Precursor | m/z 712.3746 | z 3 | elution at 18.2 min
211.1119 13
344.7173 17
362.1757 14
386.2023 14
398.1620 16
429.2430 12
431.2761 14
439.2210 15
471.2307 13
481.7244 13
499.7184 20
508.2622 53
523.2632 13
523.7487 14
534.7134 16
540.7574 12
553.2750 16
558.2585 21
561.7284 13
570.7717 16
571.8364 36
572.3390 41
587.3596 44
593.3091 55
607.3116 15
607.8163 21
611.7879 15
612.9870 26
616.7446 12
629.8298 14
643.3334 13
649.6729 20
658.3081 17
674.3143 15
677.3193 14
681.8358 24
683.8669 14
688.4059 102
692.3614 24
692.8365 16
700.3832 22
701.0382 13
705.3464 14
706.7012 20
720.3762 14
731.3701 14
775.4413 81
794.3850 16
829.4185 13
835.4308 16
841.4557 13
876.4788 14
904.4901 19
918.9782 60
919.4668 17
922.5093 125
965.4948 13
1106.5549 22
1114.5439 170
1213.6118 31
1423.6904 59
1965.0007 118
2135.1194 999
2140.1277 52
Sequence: AVQSAGGKASGEAVFSTGVAKGR [90%]
PTMs: none; Chemical formula: C90H151N29O31; Calculated monoisotopic mass: 2134.1131 Da; Precursor mass error: -5.2 ppm; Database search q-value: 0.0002; Protein: TonB-dependent receptor (CCNA_03248, A0A0H3CB68); Location: 35-57; Precursor neutral mass: 2134.102 Da; Stretches of unproven order: A1-V2, A5-A13, G18-V19, A20-R23
Identified fragments:
- 431.2761: y4
- 587.3596: y6
- 688.4059: y7
- 775.4413: y8
- 922.5093: y9
- 918.9782: y20 2+
- 612.9870: y20 3+
- 1965.0007: y21
- 386.2023: b4
- 1114.5439: b13
- 1213.6118: b14
- 607.3116: b14 2+
- 904.4901: y9-H2O
- 553.2750: b7-H2O
- 794.3850: b18-H2O 2+
- 706.7012: parent-NH3 3+
- 2135.1194: parent
- 607.8163: b14 2+ isotope

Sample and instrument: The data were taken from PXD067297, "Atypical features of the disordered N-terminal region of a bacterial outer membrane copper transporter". The analysed material came from Caulobacter vibrioides NA1000. Experimental condition: strain: NA1000; medium: PYE. Proteins were digested with trypsin. Instrument | timsTOF Pro.